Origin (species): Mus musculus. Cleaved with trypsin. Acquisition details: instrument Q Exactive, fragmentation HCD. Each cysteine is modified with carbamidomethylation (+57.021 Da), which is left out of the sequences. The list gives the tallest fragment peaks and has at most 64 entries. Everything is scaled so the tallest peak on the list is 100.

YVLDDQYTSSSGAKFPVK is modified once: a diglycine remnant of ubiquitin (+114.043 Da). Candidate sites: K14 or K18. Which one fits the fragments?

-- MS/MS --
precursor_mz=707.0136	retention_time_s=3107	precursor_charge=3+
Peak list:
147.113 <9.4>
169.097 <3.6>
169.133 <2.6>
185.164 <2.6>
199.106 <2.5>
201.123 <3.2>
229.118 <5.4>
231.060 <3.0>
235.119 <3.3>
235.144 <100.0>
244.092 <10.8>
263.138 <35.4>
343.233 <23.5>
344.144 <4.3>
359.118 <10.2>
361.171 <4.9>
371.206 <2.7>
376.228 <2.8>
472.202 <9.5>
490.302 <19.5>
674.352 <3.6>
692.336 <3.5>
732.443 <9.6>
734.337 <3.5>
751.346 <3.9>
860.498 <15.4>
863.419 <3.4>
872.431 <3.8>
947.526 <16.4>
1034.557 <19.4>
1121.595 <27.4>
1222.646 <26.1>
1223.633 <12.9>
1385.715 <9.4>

So it is K14: YVLDDQYTSSSGAK[+114.0429]FPVK. Supporting ion data: y1 at 147.113, y3 at 343.233 and y4 at 490.302. Fit: K14, not K18.

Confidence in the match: very strong
Peak labels: 147.11 = y1, 201.12 = internal-LD-CO, 229.12 = internal-LD, 231.06 = internal-DD, 235.14 = a2, 244.09 = internal-DQ, 263.14 = b2, 343.23 = y3, 344.14 = internal-LDD, 359.12 = internal-DDQ, 371.21 = internal-GAK[+114.0429], 376.23 = b3, 472.20 = internal-LDDQ, 490.30 = y4, 732.44 = y5, 734.34 = b6, 860.50 = y7, 863.42 = y15-H2O(2+), 947.53 = y8, 1034.56 = y9, 1121.60 = y10, 1222.65 = y11, 1385.72 = y12